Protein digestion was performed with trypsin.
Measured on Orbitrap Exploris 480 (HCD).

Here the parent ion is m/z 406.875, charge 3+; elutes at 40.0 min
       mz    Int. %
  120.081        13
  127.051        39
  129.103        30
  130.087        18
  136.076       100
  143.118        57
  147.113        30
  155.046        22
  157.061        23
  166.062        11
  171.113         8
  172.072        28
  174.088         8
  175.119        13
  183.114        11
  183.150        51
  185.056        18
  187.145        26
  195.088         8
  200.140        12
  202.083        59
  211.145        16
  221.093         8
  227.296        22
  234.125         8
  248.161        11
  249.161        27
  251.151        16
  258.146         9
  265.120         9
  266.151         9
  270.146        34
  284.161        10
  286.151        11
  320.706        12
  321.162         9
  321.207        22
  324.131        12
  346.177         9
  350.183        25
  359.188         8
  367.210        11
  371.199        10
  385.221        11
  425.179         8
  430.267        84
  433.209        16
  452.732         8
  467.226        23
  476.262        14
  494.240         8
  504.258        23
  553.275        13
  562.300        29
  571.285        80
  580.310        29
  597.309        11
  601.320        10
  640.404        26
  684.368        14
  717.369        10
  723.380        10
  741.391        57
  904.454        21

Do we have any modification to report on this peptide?
No, none to report.

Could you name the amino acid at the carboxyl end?
Lysine, symbol K.

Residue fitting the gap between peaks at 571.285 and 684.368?
The gap equals 113.083 and corresponds to leucine or isoleucine (L/I), which has a residue mass of 113.084.

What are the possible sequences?
  SNLYGIGEHTK | high

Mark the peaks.
y1 at 147.113, y2 at 248.161, y3 at 385.221, y5 at 571.285, y6 at 684.368, y7 at 741.391, y7^2+ at 371.199, y8 at 904.454, y8^2+ at 452.732, b2 at 202.083, y1-H2O at 129.103, y1-NH3 at 130.087, y3-H2O at 367.210, y5-H2O at 553.275, y7-H2O at 723.380, b2-NH3 at 185.056, a2 at 174.088, internal-GEH at 324.131, internal-GEHT at 425.179, immonium Y at 136.076

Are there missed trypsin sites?
It has none.

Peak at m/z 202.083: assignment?
Peak m/z 202.083 -> b2: the first 2 residues (SN), charge 1+.